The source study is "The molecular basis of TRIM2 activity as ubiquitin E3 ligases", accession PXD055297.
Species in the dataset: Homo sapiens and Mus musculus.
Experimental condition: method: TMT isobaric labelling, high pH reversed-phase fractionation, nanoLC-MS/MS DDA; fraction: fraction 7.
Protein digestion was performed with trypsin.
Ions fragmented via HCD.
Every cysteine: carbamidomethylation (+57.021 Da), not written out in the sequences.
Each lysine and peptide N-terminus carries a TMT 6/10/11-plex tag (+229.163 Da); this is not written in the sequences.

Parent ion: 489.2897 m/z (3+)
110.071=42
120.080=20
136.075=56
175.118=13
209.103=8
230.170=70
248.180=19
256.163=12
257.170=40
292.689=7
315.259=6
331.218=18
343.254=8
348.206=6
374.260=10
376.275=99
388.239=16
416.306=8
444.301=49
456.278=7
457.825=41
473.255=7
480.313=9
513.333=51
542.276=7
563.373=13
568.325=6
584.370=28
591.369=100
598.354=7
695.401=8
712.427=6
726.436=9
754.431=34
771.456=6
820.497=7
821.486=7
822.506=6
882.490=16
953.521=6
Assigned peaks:
y_1: 376.28
y_2: 513.33
y_2++: 257.17
y_3: 584.37
y_3++: 292.69
y_4: 712.43
y_7++: 568.33
b_1: 331.22
b_2: 444.30
b_3: 591.37
b_4: 754.43
b_5: 882.49
b_6: 953.52
y_4-NH3: 695.40
y_4-NH3++: 348.21
a_2: 416.31
a_3: 563.37
a_4: 726.44
AH internal: 209.10
imm(H): 110.07
imm(F): 120.08
imm(Y): 136.08
intact tag: 230.17
Suggested sequence: TLFYQAHK [almost certain]
Modified residues: only the fixed ones; Elemental formula: C64[13C]8H110N14[15N]2O16; Theoretical neutral mass: 1464.8495 Da; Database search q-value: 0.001; Protein match: Neutral alpha-glucosidase AB (Ganab, Q8BHN3); Taxon: Mus musculus; Neutral mass: 1464.847 Da; Cleavage: one end was not made by the enzyme; Residues the ladder does not order: none